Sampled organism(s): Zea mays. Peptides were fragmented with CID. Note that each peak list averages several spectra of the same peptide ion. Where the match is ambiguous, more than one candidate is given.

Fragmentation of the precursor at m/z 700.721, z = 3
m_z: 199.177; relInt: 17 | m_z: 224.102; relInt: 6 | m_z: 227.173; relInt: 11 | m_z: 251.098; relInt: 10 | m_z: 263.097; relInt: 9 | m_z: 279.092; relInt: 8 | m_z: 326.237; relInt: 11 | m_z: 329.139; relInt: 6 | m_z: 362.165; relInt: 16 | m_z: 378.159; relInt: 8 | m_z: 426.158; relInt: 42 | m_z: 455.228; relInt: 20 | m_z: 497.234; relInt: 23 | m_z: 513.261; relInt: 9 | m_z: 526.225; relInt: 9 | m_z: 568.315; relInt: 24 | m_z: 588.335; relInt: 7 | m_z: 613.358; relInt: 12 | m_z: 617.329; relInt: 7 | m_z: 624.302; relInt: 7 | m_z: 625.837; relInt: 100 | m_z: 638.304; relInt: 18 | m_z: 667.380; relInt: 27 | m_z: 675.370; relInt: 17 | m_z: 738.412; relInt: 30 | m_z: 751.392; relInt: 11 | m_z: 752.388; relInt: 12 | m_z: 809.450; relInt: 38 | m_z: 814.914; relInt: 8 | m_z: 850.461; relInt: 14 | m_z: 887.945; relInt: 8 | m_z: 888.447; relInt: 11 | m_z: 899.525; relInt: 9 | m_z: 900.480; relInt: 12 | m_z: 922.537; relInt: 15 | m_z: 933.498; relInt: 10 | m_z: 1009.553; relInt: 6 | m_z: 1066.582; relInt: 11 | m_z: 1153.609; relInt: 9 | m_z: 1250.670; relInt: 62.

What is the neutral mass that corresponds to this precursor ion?
The expression (m/z − 1.00728) × 3 evaluates to 2099.141 Da.

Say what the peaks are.
y4 at 455.23 | y5 +L at 568.32 | y6 +V at 667.38 | y7 +A at 738.41 | y8 +A at 809.45 | y9 +L at 922.54 | y10 +S at 1009.55 | y11 +G at 1066.58 | y12 +S at 1153.61 | y13 +P at 1250.67 | y13++ at 625.84 | y14++ +V at 675.37 | y17++ +FDY at 887.95 | b2 +LL at 227.17 | b3 +V at 326.24 | b5 +FD at 588.34 | b6 +Y at 751.39 | b7 +V at 850.46 | y13-NH3++ at 617.33 | a2 at 199.18 | int DY-CO at 251.10 | int FD at 263.10 | int DY at 279.09 | int PSGS at 329.14 | int VFD at 362.17 | int DYV at 378.16 | int FDY at 426.16 | int PSGSLA at 513.26 | y17++ isotope at 888.45

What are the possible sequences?
#1 LLVFDYVPSGSLAAVLHGNK 0.99

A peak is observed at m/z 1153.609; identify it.
The ion y12 accounts for m/z 1153.609: the last 12 residues (SGSLAAVLHGNK), charge 1+.

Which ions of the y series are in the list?
y4, y5, y6, y7, y8, y9, y10, y11, y12, y13, y14 and y17.

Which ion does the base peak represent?
At m/z 625.837 the ion is y13++, which denotes the last 13 residues (PSGSLAAVLHGNK), charge 2+.